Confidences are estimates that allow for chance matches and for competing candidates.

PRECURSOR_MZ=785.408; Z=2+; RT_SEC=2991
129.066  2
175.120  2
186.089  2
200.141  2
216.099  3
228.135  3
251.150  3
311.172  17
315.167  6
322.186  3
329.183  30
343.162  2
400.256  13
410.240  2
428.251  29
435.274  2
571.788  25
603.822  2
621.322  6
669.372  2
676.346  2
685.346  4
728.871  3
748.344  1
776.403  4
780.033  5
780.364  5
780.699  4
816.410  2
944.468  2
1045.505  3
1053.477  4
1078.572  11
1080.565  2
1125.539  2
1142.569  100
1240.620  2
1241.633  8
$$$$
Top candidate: ISQVPTQM(+15.99)SFLFR
Est. probability: 0.99
Other candidates: none found
Mods: oxidation on M8
Calculated mass: 1568.8021 Da
Backbone bonds with an ion: 10 of 12
Protein match: Short transient receptor potential channel 4-associated protein (TRPC4AP, Q8TEL6)
Organism: Homo sapiens
Residues the ladder does not order: P5-T6, S9-F10
Ion assignments:
y9: 1142.57
b3: 329.18
b4: 428.25
y9^2: 571.79
b3-H2O: 311.17
a4: 400.26
y9-CH4SO: 1078.57
y10: 1241.63
internal SQV: 315.17
y10^2: 621.32
y11^2: 685.35
p-H2O^2: 776.40
y12^2: 728.87
internal QV: 228.14
internal SQ: 216.10
y2: 322.19
y11-H2O^2: 676.35
y6: 816.41
internal QV-CO: 200.14
y7: 944.47
y5: 669.37
y1: 175.12
b4-H2O: 410.24
y3: 435.27
y9-NH3: 1125.54

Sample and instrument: The sample was prepared from Homo sapiens. Fragmentation = HCD.